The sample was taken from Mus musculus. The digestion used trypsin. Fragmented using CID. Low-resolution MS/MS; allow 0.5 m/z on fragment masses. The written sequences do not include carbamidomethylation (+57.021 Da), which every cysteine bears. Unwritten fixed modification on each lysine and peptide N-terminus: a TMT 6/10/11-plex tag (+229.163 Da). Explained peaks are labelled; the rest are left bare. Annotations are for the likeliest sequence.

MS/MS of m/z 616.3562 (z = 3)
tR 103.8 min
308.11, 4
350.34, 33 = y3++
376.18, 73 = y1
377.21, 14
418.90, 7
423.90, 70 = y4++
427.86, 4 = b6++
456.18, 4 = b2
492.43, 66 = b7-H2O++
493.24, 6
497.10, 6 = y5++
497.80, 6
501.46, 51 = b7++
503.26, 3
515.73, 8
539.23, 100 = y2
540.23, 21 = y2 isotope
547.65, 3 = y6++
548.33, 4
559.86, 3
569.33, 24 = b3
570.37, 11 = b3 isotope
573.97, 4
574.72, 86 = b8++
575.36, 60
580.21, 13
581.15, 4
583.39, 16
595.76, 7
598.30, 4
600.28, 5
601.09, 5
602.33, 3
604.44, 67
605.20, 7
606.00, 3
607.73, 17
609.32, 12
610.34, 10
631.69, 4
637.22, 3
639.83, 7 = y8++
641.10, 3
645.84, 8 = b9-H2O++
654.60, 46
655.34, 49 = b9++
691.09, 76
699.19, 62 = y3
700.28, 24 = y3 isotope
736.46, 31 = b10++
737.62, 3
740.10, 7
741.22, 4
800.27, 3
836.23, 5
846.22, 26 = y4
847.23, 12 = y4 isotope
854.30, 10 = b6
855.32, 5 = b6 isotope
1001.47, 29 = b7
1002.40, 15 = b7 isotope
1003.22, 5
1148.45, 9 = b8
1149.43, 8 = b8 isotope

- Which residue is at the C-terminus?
  Residue: lysine (K).

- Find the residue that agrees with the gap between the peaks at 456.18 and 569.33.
  Peak-to-peak difference 113.15; matches leucine or isoleucine (L/I), residue mass 113.08.

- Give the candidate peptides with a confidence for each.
  LLLPSTFFCYK
Estimated confidence: 99%

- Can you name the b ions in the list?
  b2, b3, b6, b7, b8, b9 and b10.

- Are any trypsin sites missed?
  Count: 0.